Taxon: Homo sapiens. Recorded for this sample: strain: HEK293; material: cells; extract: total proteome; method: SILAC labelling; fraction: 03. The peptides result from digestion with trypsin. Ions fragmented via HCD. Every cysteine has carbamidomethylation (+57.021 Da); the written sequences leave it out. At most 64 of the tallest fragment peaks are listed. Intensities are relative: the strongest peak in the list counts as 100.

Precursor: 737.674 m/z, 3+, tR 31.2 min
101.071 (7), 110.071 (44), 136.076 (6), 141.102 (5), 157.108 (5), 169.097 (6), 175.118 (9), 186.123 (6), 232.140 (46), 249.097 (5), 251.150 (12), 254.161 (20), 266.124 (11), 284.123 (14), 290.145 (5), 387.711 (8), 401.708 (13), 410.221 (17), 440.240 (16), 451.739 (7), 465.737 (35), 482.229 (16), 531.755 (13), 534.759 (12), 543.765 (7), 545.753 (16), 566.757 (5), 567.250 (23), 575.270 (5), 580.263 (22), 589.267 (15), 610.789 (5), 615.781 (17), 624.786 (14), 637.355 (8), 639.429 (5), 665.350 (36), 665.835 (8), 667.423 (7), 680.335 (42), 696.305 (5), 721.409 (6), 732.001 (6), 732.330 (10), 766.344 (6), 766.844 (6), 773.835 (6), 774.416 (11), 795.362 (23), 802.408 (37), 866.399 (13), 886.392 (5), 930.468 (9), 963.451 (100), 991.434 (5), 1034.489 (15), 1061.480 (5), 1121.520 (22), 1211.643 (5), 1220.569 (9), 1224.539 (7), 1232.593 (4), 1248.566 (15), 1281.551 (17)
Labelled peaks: 963.45 = y9; 232.14 = y2; 110.07 = immonium H; 680.34 = y6; 802.41 = b6; 665.35 = b5; 465.74 = b7^2+; 567.25 = y5; 795.36 = y7; 580.26 = b9-H2O^2+; 1121.52 = y11; 254.16 = b2; 1281.55 = y12; 615.78 = b10-H2O^2+; 545.75 = b8^2+; 440.24 = b3; 482.23 = y9^2+; 589.27 = b9^2+; 1034.49 = y10; 1248.57 = b10; 624.79 = b10^2+; 284.12 = internal PAD; 866.40 = y8; 401.71 = b6^2+; 266.12 = internal QH; 774.42 = a6; 732.33 = parent-NH3^3+ 13C; 175.12 = y1; 1220.57 = a10; 930.47 = b7; 637.36 = a5; 101.07 = immonium Q; 169.10 = internal AP; 766.84 = b13^2+ 13C; 773.84 = y14^2+; 766.34 = b13^2+; 136.08 = immonium Y; 732.00 = parent-NH3^3+; 157.11 = y1-H2O; 141.10 = internal AP-CO; 886.39 = y16^2+; 696.31 = y13-H2O^2+
Leading candidate: RPWPQHQCSAPADLGYDGR
Probability: 99%
Other candidates: none
Calculated mass: 2210.0076 Da; Intensity explained: 83%; Protein match: Protein phosphatase 1E (PPM1E, Q8WY54); Residues: 527-545; Protein's organism: Homo sapiens; Precursor neutral mass: 2210.000 Da; Order not fixed by the main ion series: R1-P2, P4-Q5, G15-D17